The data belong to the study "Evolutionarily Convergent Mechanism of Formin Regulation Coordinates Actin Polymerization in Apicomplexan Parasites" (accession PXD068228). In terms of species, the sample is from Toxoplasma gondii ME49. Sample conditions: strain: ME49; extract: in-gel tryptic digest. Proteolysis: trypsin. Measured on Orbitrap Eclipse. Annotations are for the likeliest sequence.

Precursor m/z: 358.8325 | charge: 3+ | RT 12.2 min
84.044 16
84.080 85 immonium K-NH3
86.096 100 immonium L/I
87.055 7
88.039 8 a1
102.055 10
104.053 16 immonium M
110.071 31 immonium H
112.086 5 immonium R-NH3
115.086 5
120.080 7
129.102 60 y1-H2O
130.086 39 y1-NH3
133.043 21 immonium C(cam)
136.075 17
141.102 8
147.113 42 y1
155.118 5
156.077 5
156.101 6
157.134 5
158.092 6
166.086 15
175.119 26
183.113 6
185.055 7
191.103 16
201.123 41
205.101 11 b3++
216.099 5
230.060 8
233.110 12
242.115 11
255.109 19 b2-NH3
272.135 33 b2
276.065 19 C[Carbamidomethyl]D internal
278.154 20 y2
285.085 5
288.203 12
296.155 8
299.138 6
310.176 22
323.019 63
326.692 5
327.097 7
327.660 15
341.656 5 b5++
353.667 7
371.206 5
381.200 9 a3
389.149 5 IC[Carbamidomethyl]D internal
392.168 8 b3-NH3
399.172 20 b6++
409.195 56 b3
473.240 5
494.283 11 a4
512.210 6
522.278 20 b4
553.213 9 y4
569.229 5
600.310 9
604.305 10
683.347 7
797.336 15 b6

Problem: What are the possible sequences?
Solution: {"DRHIC[Carbamidomethyl]DMK": "99%"}

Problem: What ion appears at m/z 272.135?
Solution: m/z 272.135 corresponds to b2, i.e. the first 2 residues (DR), charge 1+.

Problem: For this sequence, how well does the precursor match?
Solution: Error in ppm: +1.0 (calculated m/z 358.8322).

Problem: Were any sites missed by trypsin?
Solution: The missed-cleavage count is 1, with no cut after R2.

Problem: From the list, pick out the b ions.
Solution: b2, b3, b4, b5 and b6.